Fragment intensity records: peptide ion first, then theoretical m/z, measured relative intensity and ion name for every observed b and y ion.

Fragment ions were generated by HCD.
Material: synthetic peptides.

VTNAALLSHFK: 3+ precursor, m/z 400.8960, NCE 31
147.113 | 11 y1
201.123 | 29 b2
259.640 | 3 y4²⁺
294.181 | 51 y2
315.166 | 8 b3
316.182 | 6 y5²⁺
372.724 | 11 y6²⁺
386.203 | 15 b4
408.242 | 6 y7²⁺
431.240 | 55 y3
443.761 | 4 y8²⁺
457.241 | 15 b5
500.782 | 3 y9²⁺
518.272 | 100 y4
551.306 | 2 y10²⁺
631.356 | 93 y5
744.440 | 76 y6
815.477 | 60 y7
886.515 | 35 y8
1000.557 | 2 y9

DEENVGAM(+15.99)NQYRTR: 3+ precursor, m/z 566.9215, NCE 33
175.119 | 4 y1
245.077 | 39 b2
276.167 | 2 y2
362.198 | 1 y5²⁺
374.119 | 10 b3
419.220 | 3 y6²⁺
488.162 | 9 b4
492.738 | 6 y7²⁺
528.256 | 12 y8²⁺
556.767 | 100 y9²⁺
587.231 | 6 b5
595.331 | 1 y4
606.301 | 26 y10²⁺
663.323 | 38 y11²⁺
727.844 | 39 y12²⁺
792.365 | 1 y13²⁺

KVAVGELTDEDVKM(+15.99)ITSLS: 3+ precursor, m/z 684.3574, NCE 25
106.050 | 26 y1
219.134 | 15 y2
306.166 | 7 y3
407.214 | 4 y4
579.288 | 11 b11²⁺
584.340 | 7 b6
692.870 | 6 b13²⁺
766.387 | 13 b14²⁺
795.428 | 6 y7
822.929 | 11 b15²⁺
873.453 | 100 b16²⁺
913.499 | 7 b9
916.969 | 50 b17²⁺
973.511 | 17 b18²⁺
1157.568 | 7 b11
1256.637 | 6 b12

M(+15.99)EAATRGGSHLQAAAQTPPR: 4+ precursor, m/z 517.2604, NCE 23
175.119 | 4 y1
185.116 | 16 y3²⁺
235.640 | 4 y4²⁺
272.172 | 7 y2
277.085 | 14 b2
299.669 | 11 y5²⁺
335.188 | 3 y6²⁺
348.122 | 7 b3
369.224 | 100 y3
419.200 | 24 b12³⁺
442.879 | 42 b13³⁺
466.558 | 49 b14³⁺
470.272 | 86 y4
490.237 | 53 b15³⁺
507.725 | 27 b10²⁺
526.796 | 2 y10²⁺
532.923 | 38 b16³⁺
564.267 | 13 b11²⁺
566.606 | 25 b17³⁺
573.640 | 21 y17³⁺
597.319 | 69 y18³⁺
598.331 | 40 y5
628.296 | 8 b12²⁺
640.333 | 21 y19³⁺
663.815 | 23 b13²⁺
669.368 | 22 y6
699.333 | 43 b14²⁺
734.852 | 59 b15²⁺
740.405 | 12 y7
798.881 | 39 b16²⁺
811.442 | 12 y8
849.405 | 4 b17²⁺